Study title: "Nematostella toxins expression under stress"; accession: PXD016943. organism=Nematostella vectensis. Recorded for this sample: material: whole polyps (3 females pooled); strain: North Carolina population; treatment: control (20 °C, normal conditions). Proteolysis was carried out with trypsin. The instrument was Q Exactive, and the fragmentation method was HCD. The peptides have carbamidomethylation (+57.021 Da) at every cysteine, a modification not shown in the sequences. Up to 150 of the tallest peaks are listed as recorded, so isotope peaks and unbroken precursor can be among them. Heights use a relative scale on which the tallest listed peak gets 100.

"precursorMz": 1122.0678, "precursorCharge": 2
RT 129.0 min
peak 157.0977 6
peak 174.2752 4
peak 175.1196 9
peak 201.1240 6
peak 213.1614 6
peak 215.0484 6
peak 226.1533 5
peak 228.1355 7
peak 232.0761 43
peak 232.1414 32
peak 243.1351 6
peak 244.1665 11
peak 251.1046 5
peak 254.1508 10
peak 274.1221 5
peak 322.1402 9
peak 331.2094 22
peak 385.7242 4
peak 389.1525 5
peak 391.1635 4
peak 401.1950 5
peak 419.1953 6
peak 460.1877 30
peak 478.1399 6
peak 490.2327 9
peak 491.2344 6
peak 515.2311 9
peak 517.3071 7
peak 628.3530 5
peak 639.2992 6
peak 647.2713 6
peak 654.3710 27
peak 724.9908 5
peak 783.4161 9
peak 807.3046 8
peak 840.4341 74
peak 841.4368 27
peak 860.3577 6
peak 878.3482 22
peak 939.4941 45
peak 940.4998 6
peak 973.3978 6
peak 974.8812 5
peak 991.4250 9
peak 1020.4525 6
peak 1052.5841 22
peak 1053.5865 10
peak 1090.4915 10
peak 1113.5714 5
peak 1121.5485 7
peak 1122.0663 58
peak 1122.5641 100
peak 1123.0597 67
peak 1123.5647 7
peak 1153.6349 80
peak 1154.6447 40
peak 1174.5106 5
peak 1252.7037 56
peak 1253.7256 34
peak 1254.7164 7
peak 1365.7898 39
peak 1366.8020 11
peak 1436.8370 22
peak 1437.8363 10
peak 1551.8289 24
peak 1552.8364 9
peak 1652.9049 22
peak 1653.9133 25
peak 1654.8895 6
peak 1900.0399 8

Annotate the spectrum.
1122.5641 = p 2+ isotope, 1153.6349 = y(11), 840.4341 = y(8), 1123.0597 = p 2+ 2nd isotope, 1122.0663 = p 2+, 1252.7037 = y(12), 232.0761 = b(2), 1154.6447 = y(11) isotope, 1365.7898 = y(13), 232.1414 = y(2), 460.1877 = b(4), 654.3710 = y(6), 841.4368 = y(8) isotope, 1653.9133 = y(16) isotope, 1436.8370 = y(14), 1652.9049 = y(16), 1052.5841 = y(10), 331.2094 = y(3), 878.3482 = b(8), 1366.8020 = y(13) isotope, 1090.4915 = b(10), 1437.8363 = y(14) isotope, 1053.5865 = y(10) isotope, 783.4161 = y(7), 175.1196 = y(1), 991.4250 = b(9), 807.3046 = b(7), 517.3071 = y(5), 1123.5647 = p 2+ 3rd isotope, 157.0977 = internal VG, 213.1614 = internal LV, 201.1240 = internal VT, 389.1525 = internal CID, 274.1221 = internal CI

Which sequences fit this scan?
ACIDMTDALVTLVGEHSVVGR - 0.99

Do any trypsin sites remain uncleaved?
No.

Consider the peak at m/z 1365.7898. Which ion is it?
The peak at m/z 1365.7898 is y(13): the last 13 residues (LVTLVGEHSVVGR), charge 1+.